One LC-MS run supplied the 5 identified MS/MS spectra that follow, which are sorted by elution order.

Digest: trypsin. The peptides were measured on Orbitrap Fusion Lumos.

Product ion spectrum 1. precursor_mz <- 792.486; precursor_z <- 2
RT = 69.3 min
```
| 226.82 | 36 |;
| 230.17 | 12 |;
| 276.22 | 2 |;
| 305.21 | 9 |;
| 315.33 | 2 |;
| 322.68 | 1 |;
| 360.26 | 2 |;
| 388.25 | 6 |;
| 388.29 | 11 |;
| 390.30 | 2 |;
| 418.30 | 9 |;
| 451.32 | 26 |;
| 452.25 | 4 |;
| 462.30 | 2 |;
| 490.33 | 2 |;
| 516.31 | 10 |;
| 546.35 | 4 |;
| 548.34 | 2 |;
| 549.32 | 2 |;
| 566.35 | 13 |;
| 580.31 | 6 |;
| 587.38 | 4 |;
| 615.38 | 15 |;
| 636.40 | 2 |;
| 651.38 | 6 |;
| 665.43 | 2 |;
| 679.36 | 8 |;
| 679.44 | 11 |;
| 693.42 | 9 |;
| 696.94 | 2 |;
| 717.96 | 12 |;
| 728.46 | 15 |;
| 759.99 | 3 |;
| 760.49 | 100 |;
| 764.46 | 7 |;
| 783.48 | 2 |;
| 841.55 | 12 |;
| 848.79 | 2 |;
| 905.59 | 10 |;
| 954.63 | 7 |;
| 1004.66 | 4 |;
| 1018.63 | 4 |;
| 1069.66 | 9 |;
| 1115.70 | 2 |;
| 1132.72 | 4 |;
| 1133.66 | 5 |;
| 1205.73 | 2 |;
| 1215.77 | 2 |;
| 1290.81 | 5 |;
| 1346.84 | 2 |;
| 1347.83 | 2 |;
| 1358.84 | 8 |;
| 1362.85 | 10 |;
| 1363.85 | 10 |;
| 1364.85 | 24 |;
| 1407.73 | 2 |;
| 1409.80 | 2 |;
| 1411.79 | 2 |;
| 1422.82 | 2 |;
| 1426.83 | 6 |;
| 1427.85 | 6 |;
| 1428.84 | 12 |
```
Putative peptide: (+304.21)-M(+15.99)QVILLDK(+304.21)
Probability correct: 99%
Peak identities:
```
| 226.82 | 36 | [?];
| 230.17 | 12 | [?];
| 276.22 | 2 | [?];
| 305.21 | 9 | [intact tag];
| 315.33 | 2 | [?];
| 322.68 | 1 | [?];
| 360.26 | 2 | [?];
| 388.25 | 6 | [y4-NH3²⁺];
| 388.29 | 11 | [?];
| 390.30 | 2 | [?];
| 418.30 | 9 | [?];
| 451.32 | 26 | [y1];
| 452.25 | 4 | [b1];
| 462.30 | 2 | [?];
| 490.33 | 2 | [?];
| 516.31 | 10 | [b2-CH4SO];
| 546.35 | 4 | [?];
| 548.34 | 2 | [y2-H2O];
| 549.32 | 2 | [y2-NH3];
| 566.35 | 13 | [y2];
| 580.31 | 6 | [b2];
| 587.38 | 4 | [?];
| 615.38 | 15 | [b3-CH4SO];
| 636.40 | 2 | [?];
| 651.38 | 6 | [a3];
| 665.43 | 2 | [?];
| 679.36 | 8 | [b3];
| 679.44 | 11 | [y3];
| 693.42 | 9 | [?];
| 696.94 | 2 | [?];
| 717.96 | 12 | [?];
| 728.46 | 15 | [b4-CH4SO];
| 759.99 | 3 | [?];
| 760.49 | 100 | [precursor-CH4SO²⁺];
| 764.46 | 7 | [?];
| 783.48 | 2 | [precursor-H2O²⁺];
| 841.55 | 12 | [b5-CH4SO];
| 848.79 | 2 | [?];
| 905.59 | 10 | [y5];
| 954.63 | 7 | [b6-CH4SO];
| 1004.66 | 4 | [y6];
| 1018.63 | 4 | [b6];
| 1069.66 | 9 | [b7-CH4SO];
| 1115.70 | 2 | [y7-NH3];
| 1132.72 | 4 | [y7];
| 1133.66 | 5 | [b7];
| 1205.73 | 2 | [?];
| 1215.77 | 2 | [?];
| 1290.81 | 5 | [?];
| 1346.84 | 2 | [?];
| 1347.83 | 2 | [?];
| 1358.84 | 8 | [?];
| 1362.85 | 10 | [?];
| 1363.85 | 10 | [?];
| 1364.85 | 24 | [?];
| 1407.73 | 2 | [?];
| 1409.80 | 2 | [?];
| 1411.79 | 2 | [?];
| 1422.82 | 2 | [?];
| 1426.83 | 6 | [?];
| 1427.85 | 6 | [?];
| 1428.84 | 12 | [?]
```

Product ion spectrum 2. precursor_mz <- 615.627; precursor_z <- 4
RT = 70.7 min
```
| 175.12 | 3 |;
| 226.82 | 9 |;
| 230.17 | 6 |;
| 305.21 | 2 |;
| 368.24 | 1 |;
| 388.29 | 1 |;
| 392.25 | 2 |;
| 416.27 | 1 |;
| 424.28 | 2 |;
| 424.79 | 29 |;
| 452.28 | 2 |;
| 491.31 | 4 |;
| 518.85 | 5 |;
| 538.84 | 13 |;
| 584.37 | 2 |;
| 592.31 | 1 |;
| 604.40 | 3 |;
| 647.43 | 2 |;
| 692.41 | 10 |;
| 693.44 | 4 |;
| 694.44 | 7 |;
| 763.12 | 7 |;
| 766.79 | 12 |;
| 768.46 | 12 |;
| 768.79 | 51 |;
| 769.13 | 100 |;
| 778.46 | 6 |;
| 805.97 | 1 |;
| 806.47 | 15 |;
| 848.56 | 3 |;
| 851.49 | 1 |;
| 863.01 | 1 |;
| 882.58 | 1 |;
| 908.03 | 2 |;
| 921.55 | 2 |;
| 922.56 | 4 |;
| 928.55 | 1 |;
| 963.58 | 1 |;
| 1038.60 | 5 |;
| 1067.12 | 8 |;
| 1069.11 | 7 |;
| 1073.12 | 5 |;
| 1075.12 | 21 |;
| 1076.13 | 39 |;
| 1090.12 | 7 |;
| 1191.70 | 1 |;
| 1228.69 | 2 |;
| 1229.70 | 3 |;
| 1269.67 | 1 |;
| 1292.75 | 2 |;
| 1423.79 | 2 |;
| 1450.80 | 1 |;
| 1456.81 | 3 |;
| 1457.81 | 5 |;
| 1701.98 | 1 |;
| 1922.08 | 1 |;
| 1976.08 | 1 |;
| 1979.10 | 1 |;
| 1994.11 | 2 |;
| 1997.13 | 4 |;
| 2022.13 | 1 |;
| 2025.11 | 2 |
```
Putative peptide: (+304.21)-SVIK(+304.21)MTDLDLAGK(+304.21)R
Probability correct: 99%
Peak identities:
```
| 175.12 | 3 | [y1];
| 226.82 | 9 | [?];
| 230.17 | 6 | [?];
| 305.21 | 2 | [intact tag];
| 368.24 | 1 | [y4²⁺];
| 388.29 | 1 | [?];
| 392.25 | 2 | [b1];
| 416.27 | 1 | [y5-NH3²⁺];
| 424.28 | 2 | [?];
| 424.79 | 29 | [y5²⁺];
| 452.28 | 2 | [?];
| 491.31 | 4 | [b2];
| 518.85 | 5 | [b4²⁺];
| 538.84 | 13 | [y7²⁺];
| 584.37 | 2 | [b5²⁺];
| 592.31 | 1 | [?];
| 604.40 | 3 | [b3];
| 647.43 | 2 | [?];
| 692.41 | 10 | [b7²⁺];
| 693.44 | 4 | [?];
| 694.44 | 7 | [?];
| 763.12 | 7 | [?];
| 766.79 | 12 | [?];
| 768.46 | 12 | [?];
| 768.79 | 51 | [?];
| 769.13 | 100 | [?];
| 778.46 | 6 | [?];
| 805.97 | 1 | [?];
| 806.47 | 15 | [b9²⁺];
| 848.56 | 3 | [y5];
| 851.49 | 1 | [?];
| 863.01 | 1 | [b10²⁺];
| 882.58 | 1 | [?];
| 908.03 | 2 | [?];
| 921.55 | 2 | [?];
| 922.56 | 4 | [?];
| 928.55 | 1 | [y11²⁺];
| 963.58 | 1 | [y6];
| 1038.60 | 5 | [?];
| 1067.12 | 8 | [?];
| 1069.11 | 7 | [?];
| 1073.12 | 5 | [?];
| 1075.12 | 21 | [?];
| 1076.13 | 39 | [?];
| 1090.12 | 7 | [?];
| 1191.70 | 1 | [y8];
| 1228.69 | 2 | [?];
| 1229.70 | 3 | [?];
| 1269.67 | 1 | [?];
| 1292.75 | 2 | [y9];
| 1423.79 | 2 | [y10];
| 1450.80 | 1 | [?];
| 1456.81 | 3 | [?];
| 1457.81 | 5 | [?];
| 1701.98 | 1 | [?];
| 1922.08 | 1 | [?];
| 1976.08 | 1 | [?];
| 1979.10 | 1 | [?];
| 1994.11 | 2 | [?];
| 1997.13 | 4 | [?];
| 2022.13 | 1 | [?];
| 2025.11 | 2 | [?]
```

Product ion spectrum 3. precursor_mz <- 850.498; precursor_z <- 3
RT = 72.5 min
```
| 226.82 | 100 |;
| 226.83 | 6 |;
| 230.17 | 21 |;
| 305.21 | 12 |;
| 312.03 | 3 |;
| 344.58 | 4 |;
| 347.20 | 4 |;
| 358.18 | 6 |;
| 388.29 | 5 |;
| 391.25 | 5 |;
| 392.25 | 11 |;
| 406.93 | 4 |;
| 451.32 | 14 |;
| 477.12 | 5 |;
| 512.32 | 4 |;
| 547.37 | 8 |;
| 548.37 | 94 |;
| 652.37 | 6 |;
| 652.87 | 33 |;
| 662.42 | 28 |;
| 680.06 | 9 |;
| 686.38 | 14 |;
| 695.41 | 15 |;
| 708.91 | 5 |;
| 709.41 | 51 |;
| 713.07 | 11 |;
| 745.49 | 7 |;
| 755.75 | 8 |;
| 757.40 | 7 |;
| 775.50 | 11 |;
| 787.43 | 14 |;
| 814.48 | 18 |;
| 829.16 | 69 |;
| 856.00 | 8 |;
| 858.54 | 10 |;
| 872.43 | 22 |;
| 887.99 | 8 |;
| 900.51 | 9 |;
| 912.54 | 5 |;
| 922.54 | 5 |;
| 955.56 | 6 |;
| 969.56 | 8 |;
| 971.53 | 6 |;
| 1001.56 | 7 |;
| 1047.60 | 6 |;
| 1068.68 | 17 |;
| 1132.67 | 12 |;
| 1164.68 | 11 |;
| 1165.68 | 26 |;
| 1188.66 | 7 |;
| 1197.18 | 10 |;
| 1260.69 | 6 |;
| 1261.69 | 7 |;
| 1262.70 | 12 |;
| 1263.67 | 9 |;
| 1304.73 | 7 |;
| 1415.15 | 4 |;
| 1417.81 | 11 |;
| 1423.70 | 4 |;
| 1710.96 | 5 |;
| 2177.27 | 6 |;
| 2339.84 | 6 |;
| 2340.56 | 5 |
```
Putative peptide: (+304.21)-STYTDK(+304.21)LPLM(+15.99)INPK(+304.21)
Probability correct: 99%
Peak identities:
```
| 226.82 | 100 | [?];
| 226.83 | 6 | [?];
| 230.17 | 21 | [?];
| 305.21 | 12 | [intact tag];
| 312.03 | 3 | [?];
| 344.58 | 4 | [?];
| 347.20 | 4 | [?];
| 358.18 | 6 | [internal-PLM(+15.99)];
| 388.29 | 5 | [?];
| 391.25 | 5 | [?];
| 392.25 | 11 | [b1];
| 406.93 | 4 | [?];
| 451.32 | 14 | [y1];
| 477.12 | 5 | [?];
| 512.32 | 4 | [?];
| 547.37 | 8 | [?];
| 548.37 | 94 | [y2];
| 652.37 | 6 | [?];
| 652.87 | 33 | [b6²⁺];
| 662.42 | 28 | [y3];
| 680.06 | 9 | [?];
| 686.38 | 14 | [?];
| 695.41 | 15 | [?];
| 708.91 | 5 | [?];
| 709.41 | 51 | [b7²⁺];
| 713.07 | 11 | [?];
| 745.49 | 7 | [?];
| 755.75 | 8 | [?];
| 757.40 | 7 | [b4];
| 775.50 | 11 | [y4];
| 787.43 | 14 | [?];
| 814.48 | 18 | [b9²⁺];
| 829.16 | 69 | [precursor-CH4SO³⁺];
| 856.00 | 8 | [?];
| 858.54 | 10 | [y5-CH4SO];
| 872.43 | 22 | [b5];
| 887.99 | 8 | [b10²⁺];
| 900.51 | 9 | [?];
| 912.54 | 5 | [?];
| 922.54 | 5 | [y5];
| 955.56 | 6 | [?];
| 969.56 | 8 | [?];
| 971.53 | 6 | [?];
| 1001.56 | 7 | [b12²⁺];
| 1047.60 | 6 | [?];
| 1068.68 | 17 | [y7-CH4SO];
| 1132.67 | 12 | [y7];
| 1164.68 | 11 | [?];
| 1165.68 | 26 | [?];
| 1188.66 | 7 | [?];
| 1197.18 | 10 | [?];
| 1260.69 | 6 | [?];
| 1261.69 | 7 | [?];
| 1262.70 | 12 | [?];
| 1263.67 | 9 | [?];
| 1304.73 | 7 | [b6];
| 1415.15 | 4 | [?];
| 1417.81 | 11 | [b7];
| 1423.70 | 4 | [?];
| 1710.96 | 5 | [?];
| 2177.27 | 6 | [?];
| 2339.84 | 6 | [?];
| 2340.56 | 5 | [?]
```

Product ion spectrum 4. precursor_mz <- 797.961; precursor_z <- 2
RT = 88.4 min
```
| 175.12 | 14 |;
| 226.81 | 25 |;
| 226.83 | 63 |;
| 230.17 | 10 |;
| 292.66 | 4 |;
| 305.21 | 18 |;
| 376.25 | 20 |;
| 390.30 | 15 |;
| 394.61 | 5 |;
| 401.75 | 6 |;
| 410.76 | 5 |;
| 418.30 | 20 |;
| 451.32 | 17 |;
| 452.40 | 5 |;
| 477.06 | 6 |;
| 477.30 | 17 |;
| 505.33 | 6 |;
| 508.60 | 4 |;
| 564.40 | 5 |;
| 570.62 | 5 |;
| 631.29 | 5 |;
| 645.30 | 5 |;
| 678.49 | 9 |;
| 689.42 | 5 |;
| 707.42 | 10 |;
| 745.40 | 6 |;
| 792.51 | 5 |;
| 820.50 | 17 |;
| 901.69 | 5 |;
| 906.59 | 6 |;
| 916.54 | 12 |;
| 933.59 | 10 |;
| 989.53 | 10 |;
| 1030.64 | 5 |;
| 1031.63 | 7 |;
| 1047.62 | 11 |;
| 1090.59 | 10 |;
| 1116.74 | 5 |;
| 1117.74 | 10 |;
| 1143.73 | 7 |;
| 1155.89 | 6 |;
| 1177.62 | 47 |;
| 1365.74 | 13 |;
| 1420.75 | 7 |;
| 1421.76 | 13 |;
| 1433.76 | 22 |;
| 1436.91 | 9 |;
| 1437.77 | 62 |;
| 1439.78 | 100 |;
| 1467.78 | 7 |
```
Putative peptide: (+304.21)-ISTTLLNLMER
Probability correct: 99%
Peak identities:
```
| 175.12 | 14 | [y1];
| 226.81 | 25 | [?];
| 226.83 | 63 | [?];
| 230.17 | 10 | [?];
| 292.66 | 4 | [?];
| 305.21 | 18 | [intact tag];
| 376.25 | 20 | [?];
| 390.30 | 15 | [a1];
| 394.61 | 5 | [?];
| 401.75 | 6 | [?];
| 410.76 | 5 | [?];
| 418.30 | 20 | [b1];
| 451.32 | 17 | [?];
| 452.40 | 5 | [?];
| 477.06 | 6 | [?];
| 477.30 | 17 | [?];
| 505.33 | 6 | [b2];
| 508.60 | 4 | [?];
| 564.40 | 5 | [?];
| 570.62 | 5 | [?];
| 631.29 | 5 | [?];
| 645.30 | 5 | [y5-NH3];
| 678.49 | 9 | [?];
| 689.42 | 5 | [b4-H2O];
| 707.42 | 10 | [b4];
| 745.40 | 6 | [?];
| 792.51 | 5 | [a5];
| 820.50 | 17 | [b5];
| 901.69 | 5 | [?];
| 906.59 | 6 | [?];
| 916.54 | 12 | [?];
| 933.59 | 10 | [b6];
| 989.53 | 10 | [y8];
| 1030.64 | 5 | [?];
| 1031.63 | 7 | [?];
| 1047.62 | 11 | [b7];
| 1090.59 | 10 | [y9];
| 1116.74 | 5 | [?];
| 1117.74 | 10 | [?];
| 1143.73 | 7 | [?];
| 1155.89 | 6 | [?];
| 1177.62 | 47 | [y10];
| 1365.74 | 13 | [?];
| 1420.75 | 7 | [?];
| 1421.76 | 13 | [?];
| 1433.76 | 22 | [?];
| 1436.91 | 9 | [?];
| 1437.77 | 62 | [?];
| 1439.78 | 100 | [?];
| 1467.78 | 7 | [?]
```

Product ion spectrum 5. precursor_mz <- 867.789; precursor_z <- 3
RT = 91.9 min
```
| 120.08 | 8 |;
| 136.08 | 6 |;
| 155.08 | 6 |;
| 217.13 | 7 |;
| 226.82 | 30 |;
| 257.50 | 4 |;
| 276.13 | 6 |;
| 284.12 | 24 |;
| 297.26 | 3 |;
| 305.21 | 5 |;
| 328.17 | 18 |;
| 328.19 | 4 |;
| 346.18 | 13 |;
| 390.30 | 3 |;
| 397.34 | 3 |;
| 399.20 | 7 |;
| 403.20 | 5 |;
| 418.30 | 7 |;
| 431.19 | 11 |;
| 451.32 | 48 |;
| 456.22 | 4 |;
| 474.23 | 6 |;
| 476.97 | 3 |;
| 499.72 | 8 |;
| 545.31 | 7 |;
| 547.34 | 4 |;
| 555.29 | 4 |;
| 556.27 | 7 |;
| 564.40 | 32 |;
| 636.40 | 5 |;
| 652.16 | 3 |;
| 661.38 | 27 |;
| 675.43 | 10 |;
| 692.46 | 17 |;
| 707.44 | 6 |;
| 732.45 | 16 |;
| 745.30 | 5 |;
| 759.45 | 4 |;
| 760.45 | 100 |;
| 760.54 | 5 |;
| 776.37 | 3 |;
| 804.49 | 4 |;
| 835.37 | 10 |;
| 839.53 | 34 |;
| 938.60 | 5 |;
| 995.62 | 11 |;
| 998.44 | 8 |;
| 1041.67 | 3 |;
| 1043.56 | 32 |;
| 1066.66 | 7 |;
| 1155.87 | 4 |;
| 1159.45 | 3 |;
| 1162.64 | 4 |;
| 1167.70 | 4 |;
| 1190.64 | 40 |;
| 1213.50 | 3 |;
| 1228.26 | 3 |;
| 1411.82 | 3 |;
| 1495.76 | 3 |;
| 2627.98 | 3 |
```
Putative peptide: (+304.21)-DEDGNYLVDVILDEAANK(+304.21)
Probability correct: 90%
Peak identities:
```
| 120.08 | 8 | [?];
| 136.08 | 6 | [Imm-Y];
| 155.08 | 6 | [?];
| 217.13 | 7 | [?];
| 226.82 | 30 | [?];
| 257.50 | 4 | [?];
| 276.13 | 6 | [?];
| 284.12 | 24 | [?];
| 297.26 | 3 | [?];
| 305.21 | 5 | [intact tag];
| 328.17 | 18 | [?];
| 328.19 | 4 | [?];
| 346.18 | 13 | [?];
| 390.30 | 3 | [?];
| 397.34 | 3 | [?];
| 399.20 | 7 | [?];
| 403.20 | 5 | [?];
| 418.30 | 7 | [?];
| 431.19 | 11 | [?];
| 451.32 | 48 | [y1];
| 456.22 | 4 | [?];
| 474.23 | 6 | [?];
| 476.97 | 3 | [?];
| 499.72 | 8 | [?];
| 545.31 | 7 | [?];
| 547.34 | 4 | [?];
| 555.29 | 4 | [?];
| 556.27 | 7 | [?];
| 564.40 | 32 | [?];
| 636.40 | 5 | [y3];
| 652.16 | 3 | [?];
| 661.38 | 27 | [?];
| 675.43 | 10 | [?];
| 692.46 | 17 | [?];
| 707.44 | 6 | [y4];
| 732.45 | 16 | [?];
| 745.30 | 5 | [?];
| 759.45 | 4 | [?];
| 760.45 | 100 | [?];
| 760.54 | 5 | [?];
| 776.37 | 3 | [?];
| 804.49 | 4 | [?];
| 835.37 | 10 | [b5];
| 839.53 | 34 | [?];
| 938.60 | 5 | [?];
| 995.62 | 11 | [?];
| 998.44 | 8 | [b6];
| 1041.67 | 3 | [?];
| 1043.56 | 32 | [?];
| 1066.66 | 7 | [?];
| 1155.87 | 4 | [?];
| 1159.45 | 3 | [?];
| 1162.64 | 4 | [?];
| 1167.70 | 4 | [?];
| 1190.64 | 40 | [?];
| 1213.50 | 3 | [?];
| 1228.26 | 3 | [?];
| 1411.82 | 3 | [?];
| 1495.76 | 3 | [?];
| 2627.98 | 3 | [?]
```
Likely also present: (+304.21)-LENVPGEFPFTAGVFQLK(+304.21) (3+), giving b2 at 547.34, y2 at 564.40, b3 at 661.38, y3 at 692.46, b4 at 760.45, y4 at 839.53, y5 at 938.60, y6 at 995.62, b7 at 1043.56, y7 at 1066.66, y8 at 1167.70, b8 at 1190.64, y10 at 1411.82